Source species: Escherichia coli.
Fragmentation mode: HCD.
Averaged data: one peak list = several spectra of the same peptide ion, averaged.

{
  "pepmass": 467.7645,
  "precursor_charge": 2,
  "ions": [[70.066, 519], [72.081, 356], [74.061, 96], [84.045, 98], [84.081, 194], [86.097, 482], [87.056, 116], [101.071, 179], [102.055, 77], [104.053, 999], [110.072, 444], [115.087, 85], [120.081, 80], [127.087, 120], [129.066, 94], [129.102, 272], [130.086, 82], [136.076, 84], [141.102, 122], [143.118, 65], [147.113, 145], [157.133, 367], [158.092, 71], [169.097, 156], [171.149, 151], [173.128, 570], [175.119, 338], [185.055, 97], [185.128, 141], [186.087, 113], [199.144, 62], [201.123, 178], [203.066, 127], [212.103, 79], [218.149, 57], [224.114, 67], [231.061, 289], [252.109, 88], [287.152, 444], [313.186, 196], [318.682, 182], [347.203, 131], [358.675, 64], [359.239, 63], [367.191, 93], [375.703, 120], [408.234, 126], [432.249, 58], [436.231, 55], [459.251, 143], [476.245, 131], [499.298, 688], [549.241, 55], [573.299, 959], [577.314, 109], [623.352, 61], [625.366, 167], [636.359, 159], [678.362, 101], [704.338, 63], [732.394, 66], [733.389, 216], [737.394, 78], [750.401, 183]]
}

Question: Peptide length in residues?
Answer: It contains 8 residues.

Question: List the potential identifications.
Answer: ALNHPNIR
Probability: 99%
Could also be: none

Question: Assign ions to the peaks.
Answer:
immonium P	70.066
immonium L/I	86.097
immonium N	87.056
immonium H	110.072
a2	157.133
y1-NH3	158.092
y1	175.119
b2	185.128
y5²⁺	318.682
y6-NH3²⁺	367.191
y6²⁺	375.703
a4	408.234
y7²⁺	432.249
b4	436.231
precursor-NH3²⁺	459.251
y4	499.298
y5	636.359
y6	750.401

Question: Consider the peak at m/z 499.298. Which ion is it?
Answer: m/z 499.298 corresponds to y4, i.e. the last 4 residues (PNIR), charge 1+.

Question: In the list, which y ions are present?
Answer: y1, y4, y5, y6 and y7.

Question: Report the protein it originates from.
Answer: L-aspartate oxidase (nadB, P10902), residues 148 to 155.

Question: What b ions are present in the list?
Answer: b2 and b4.